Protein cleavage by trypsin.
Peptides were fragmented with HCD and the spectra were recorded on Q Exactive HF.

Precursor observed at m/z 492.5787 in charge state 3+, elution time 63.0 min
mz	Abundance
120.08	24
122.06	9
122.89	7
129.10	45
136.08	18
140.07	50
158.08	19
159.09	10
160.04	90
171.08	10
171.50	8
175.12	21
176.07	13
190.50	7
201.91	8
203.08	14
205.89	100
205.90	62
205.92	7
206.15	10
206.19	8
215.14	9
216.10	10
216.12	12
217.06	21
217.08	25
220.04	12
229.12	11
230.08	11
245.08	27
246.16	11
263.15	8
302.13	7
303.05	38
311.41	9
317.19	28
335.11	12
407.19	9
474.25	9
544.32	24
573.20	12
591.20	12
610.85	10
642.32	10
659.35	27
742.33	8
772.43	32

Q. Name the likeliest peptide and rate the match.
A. DEMNTILDNLAAR (99%)

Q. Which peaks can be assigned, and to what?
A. 175.12 is y1; 217.08 is a2; 245.08 is b2; 246.16 is y2; 317.19 is y3; 544.32 is y5; 573.20 is b5-H2O; 591.20 is b5; 642.32 is y6-NH3; 659.35 is y6; 772.43 is y7

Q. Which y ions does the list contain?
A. y1, y2, y3, y5, y6 and y7.